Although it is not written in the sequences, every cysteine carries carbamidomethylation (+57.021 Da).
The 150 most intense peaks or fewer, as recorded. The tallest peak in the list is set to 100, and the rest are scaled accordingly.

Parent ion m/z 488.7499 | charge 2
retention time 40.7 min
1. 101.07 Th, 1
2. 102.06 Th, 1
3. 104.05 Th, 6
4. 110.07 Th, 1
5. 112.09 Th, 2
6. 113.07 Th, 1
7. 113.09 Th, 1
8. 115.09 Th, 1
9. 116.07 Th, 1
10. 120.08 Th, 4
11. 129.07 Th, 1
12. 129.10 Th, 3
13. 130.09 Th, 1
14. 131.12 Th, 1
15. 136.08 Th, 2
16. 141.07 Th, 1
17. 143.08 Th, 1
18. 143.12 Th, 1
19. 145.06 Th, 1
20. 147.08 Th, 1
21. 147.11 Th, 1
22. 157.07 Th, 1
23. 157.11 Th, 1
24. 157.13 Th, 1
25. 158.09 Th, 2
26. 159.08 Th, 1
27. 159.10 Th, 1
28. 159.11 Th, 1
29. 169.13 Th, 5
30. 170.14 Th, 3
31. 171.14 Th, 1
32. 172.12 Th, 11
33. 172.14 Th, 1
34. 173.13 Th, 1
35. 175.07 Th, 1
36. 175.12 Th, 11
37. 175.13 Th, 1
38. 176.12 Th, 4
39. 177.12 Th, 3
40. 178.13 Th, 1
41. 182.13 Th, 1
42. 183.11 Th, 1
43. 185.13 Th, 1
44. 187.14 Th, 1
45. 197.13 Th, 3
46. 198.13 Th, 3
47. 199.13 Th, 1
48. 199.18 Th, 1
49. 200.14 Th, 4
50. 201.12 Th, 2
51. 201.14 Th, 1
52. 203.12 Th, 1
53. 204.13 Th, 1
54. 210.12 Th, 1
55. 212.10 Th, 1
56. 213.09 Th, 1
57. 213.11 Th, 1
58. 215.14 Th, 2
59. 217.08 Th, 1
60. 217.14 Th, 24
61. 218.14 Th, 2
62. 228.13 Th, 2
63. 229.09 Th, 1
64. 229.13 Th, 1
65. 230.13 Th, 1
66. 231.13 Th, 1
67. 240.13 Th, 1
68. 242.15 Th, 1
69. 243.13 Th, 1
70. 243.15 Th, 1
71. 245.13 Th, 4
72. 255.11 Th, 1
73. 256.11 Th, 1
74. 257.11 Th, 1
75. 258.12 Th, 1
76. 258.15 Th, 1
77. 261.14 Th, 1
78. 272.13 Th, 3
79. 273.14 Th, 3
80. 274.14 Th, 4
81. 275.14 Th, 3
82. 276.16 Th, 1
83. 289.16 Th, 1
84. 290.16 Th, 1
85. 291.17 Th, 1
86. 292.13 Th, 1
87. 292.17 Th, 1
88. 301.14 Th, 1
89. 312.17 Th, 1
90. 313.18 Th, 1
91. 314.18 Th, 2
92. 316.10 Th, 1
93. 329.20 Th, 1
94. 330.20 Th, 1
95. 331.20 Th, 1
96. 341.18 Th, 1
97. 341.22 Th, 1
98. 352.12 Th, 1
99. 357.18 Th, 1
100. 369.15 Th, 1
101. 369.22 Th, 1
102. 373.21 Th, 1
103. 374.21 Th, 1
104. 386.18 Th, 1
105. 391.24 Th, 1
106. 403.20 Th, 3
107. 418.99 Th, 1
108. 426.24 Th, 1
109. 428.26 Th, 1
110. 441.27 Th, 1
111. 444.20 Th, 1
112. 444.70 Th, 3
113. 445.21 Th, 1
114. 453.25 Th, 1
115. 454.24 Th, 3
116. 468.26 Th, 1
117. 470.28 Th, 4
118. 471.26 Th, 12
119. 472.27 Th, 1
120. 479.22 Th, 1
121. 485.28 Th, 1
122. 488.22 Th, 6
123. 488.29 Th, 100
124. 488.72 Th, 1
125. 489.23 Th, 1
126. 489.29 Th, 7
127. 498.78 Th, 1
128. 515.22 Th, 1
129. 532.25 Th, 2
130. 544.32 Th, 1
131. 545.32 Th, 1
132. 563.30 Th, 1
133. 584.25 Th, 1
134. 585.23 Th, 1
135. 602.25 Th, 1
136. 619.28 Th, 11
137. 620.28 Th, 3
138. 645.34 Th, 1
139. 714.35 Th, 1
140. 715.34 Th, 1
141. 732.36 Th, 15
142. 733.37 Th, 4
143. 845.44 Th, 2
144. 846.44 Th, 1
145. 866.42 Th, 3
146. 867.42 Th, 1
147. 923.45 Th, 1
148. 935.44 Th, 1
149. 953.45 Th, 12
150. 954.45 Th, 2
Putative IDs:
- MIISENNR: 99%
Mods: none; Error: +4.6 ppm; Bonds covered: 7 of 7; Precursor neutral mass: 975.485 Da; Stretches of unproven order: none
Annotation:
a2: 217.14
y6: 732.36
y5: 619.28
y1: 175.12
imm. M: 104.05
b2: 245.13
y6 13C: 733.37
y5 13C: 620.28
y3: 403.20
y2-17: 272.13
y1-17: 158.09
imm. R-17: 112.09
a2 13C: 218.14
y7: 845.44
y4: 532.25
y6-17: 715.34
y3-17: 386.18
imm. E: 102.06
y5-17: 602.25
y6-18: 714.35
y2: 289.16
y5-18^2: 301.14
y7 13C: 846.44
y1-18: 157.11
imm. R-17 13C: 113.09
y1-17 13C: 159.10
y4-17: 515.22

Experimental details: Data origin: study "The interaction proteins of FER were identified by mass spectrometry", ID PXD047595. Sample source (organism): Arabidopsis thaliana. Immunoprecipitation-mass spectrometry was used to identify proteins interacting with the receptor-like kinase FERONIA in Arabidopsis, using FER-GFP transgenic plants. A control pull-down was compared with FER-GFP pull-downs at 0 h and 6 h. Bead-bound IP proteins denatured in GdmCl, filter-aided (10 kDa) trypsin digestion, C18 StageTip desalting; nano-LC C18 90 min gradient on Q Exactive Plus, top-20 DDA HCD. Experimental condition: genotype: FER-GFP transgenic; treatment: FER-GFP pull-down. Cleaved with trypsin. The instrument in this experiment was Q Exactive Plus; ions were fragmented by HCD.